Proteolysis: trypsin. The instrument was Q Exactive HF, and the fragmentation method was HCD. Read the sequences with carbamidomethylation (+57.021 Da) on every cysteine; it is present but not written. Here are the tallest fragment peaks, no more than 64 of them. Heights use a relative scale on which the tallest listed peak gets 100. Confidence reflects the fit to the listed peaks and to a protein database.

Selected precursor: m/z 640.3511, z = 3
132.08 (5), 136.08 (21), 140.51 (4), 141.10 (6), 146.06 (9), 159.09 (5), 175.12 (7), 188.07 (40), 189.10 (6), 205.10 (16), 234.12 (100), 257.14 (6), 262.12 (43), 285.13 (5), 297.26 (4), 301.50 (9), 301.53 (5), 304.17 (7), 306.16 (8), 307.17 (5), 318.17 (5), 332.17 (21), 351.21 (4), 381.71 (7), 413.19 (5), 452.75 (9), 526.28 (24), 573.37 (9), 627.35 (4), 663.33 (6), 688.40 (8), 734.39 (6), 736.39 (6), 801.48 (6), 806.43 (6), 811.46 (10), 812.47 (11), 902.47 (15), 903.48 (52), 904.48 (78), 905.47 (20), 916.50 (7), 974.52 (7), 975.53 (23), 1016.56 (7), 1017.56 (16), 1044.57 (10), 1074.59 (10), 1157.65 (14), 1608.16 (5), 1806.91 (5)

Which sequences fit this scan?
* HFGALHVLQDIDLTIAR (confidence 90%)

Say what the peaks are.
175.12 y1
573.37 y5
688.40 y6
801.48 y7
916.50 y8
1044.57 y9
1157.65 y10
285.13 b2
413.19 b4
526.28 b5
663.33 b6
332.17 b6++
381.71 b7++
257.14 a2

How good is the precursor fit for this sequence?
Compared with the calculated m/z (640.3548), the error amounts to -5.7 ppm.

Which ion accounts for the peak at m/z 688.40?
For m/z 688.40, the assignment is y6: the last 6 residues (DLTIAR), charge 1+.

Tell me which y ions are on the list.
y1, y5, y6, y7, y8, y9 and y10.

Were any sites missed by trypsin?
None present.